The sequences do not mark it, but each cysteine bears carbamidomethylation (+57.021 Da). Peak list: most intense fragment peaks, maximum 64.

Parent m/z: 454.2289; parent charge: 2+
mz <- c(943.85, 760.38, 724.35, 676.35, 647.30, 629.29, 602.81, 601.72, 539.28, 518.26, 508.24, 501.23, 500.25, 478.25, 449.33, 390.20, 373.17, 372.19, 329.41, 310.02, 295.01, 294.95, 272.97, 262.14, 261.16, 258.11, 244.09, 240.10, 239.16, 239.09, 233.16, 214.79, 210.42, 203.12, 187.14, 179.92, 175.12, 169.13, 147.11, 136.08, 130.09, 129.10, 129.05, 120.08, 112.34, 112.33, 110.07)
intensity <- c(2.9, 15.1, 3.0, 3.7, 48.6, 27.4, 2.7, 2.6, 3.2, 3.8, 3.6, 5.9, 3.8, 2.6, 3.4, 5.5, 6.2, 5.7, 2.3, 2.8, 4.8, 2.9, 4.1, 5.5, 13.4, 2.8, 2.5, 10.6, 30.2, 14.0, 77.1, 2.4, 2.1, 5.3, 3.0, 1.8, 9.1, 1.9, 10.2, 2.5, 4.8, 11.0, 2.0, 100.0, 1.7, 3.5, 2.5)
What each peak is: 120.08 immonium F | 129.10 y1-H2O | 130.09 y1-NH3 | 147.11 y1 | 233.16 a2 | 240.10 internal EQ-H2O | 244.09 internal QN(deam) | 258.11 internal EQ | 261.16 b2 | 262.14 y2 | 372.19 b3-H2O | 373.17 y3-NH3 | 390.20 b3 | 500.25 b4-H2O | 501.23 b4-NH3 | 518.26 b4 | 629.29 b5-NH3 | 647.30 y5 | 760.38 y6
Best candidate: FLEQQN(deam)K
Estimated confidence: confident
Alternatives: none
Precursor error: -1.6 ppm
Share of listed intensity explained: 74%
Bond coverage: 6 of 6
Precursor neutral mass: 906.443 Da
Residues whose order the peaks leave open: none

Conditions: The sample was obtained from Homo sapiens. Proteins were subjected to digestion with trypsin. The spectra were recorded with HCD fragmentation.